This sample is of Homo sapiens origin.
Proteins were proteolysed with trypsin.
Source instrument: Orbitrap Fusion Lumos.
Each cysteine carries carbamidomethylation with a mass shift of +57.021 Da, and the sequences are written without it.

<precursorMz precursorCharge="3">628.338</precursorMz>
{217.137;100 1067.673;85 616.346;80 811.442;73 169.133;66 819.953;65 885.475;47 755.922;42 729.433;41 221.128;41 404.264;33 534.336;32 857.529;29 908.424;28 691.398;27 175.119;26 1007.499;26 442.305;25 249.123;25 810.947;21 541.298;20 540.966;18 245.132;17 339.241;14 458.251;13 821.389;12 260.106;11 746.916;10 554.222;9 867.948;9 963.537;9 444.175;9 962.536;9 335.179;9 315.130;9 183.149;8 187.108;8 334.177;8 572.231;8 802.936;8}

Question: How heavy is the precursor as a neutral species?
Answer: The expression (m/z − 1.00728) × 3 evaluates to 1881.992 Da.

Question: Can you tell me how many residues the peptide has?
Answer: 16 residues long.

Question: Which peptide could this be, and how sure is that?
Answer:
#1 IMQEEGQPLKLPDTKR (near certain, 99%)

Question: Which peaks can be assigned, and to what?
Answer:
- y1, 175.119
- a2, 217.137
- b2, 245.132
- EGQ internal, 315.130
- PLK internal, 339.241
- y3, 404.264
- QEEG internal, 444.175
- y9²⁺, 534.336
- y5, 616.346
- y12²⁺, 691.398
- y6, 729.433
- y13-H2O²⁺, 746.916
- y13²⁺, 755.922
- y14-H2O²⁺, 810.947
- y14-NH3²⁺, 811.442
- y14²⁺, 819.953
- y7, 857.529
- y15²⁺, 885.475
- y9, 1067.673

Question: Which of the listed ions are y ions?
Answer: y1, y3, y5, y6, y7, y9, y12, y13, y14 and y15.

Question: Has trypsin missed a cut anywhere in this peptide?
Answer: Cleavage did not occur after K10 and K15; the total is 2.